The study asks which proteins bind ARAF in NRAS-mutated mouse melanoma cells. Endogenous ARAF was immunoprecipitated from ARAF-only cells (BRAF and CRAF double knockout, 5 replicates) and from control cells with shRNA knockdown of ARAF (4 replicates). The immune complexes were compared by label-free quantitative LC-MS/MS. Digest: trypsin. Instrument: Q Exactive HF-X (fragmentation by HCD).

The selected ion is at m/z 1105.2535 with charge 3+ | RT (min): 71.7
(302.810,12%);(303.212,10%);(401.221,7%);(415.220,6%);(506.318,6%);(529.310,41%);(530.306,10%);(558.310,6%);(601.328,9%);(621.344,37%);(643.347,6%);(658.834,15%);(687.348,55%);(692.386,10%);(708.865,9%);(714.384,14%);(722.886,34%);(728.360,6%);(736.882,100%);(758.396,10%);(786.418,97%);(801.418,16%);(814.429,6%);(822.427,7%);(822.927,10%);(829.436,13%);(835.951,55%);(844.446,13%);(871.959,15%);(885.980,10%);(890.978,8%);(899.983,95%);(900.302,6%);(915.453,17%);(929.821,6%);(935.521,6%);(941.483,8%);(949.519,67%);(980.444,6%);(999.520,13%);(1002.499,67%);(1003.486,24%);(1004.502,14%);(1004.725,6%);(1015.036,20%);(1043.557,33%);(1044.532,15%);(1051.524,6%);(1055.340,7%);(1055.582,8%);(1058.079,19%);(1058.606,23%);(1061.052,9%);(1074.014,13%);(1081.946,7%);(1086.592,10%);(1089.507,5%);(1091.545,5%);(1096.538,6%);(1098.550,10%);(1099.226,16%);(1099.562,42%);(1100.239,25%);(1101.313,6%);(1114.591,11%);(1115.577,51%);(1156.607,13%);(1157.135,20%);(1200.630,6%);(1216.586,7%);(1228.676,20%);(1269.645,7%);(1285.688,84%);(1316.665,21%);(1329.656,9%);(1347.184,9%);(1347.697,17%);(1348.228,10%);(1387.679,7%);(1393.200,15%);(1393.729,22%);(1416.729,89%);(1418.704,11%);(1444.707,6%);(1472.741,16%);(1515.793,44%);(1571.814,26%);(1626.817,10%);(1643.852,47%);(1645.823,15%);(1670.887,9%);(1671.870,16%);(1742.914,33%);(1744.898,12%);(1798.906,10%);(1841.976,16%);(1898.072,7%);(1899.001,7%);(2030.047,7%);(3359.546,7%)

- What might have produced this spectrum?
  1) IRHVDAHATLSDGVVVQVMGLLSNSGQPERK [0.99]

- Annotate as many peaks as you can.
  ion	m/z
y2	303.212
y4	529.310
y6	714.384
y7	801.418
y7++	401.221
y8	915.453
y9	1002.499
y10	1115.577
y11	1228.676
y12	1285.688
y12++	643.347
y13	1416.729
y13++	708.865
y14	1515.793
y14++	758.396
y15	1643.852
y15++	822.427
y16	1742.914
y16++	871.959
y17	1841.976
y22++	1157.135
y26++	1347.184
b4	506.318
b5	621.344
b6	692.386
b7	829.436
b7++	415.220
b10	1114.591
b11++	601.328
b12	1316.665
b12++	658.834
b13++	687.348
b14	1472.741
b14++	736.882
b15	1571.814
b15++	786.418
b16	1670.887
b16++	835.951
b17++	899.983
b18++	949.519
b19++	1015.036
b20++	1043.557
b27++	1393.200
y10-NH3	1098.550
y15-NH3	1626.817
b14-NH3++	728.360
b17-H2O++	890.978
parent-NH3+++	1099.562
y15++ 13C	822.927
y26++ 13C	1347.697

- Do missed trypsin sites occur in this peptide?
  2, after R2 and R30.

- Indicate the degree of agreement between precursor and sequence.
  Against the calculated m/z of 1105.2526, the error is +0.8 ppm.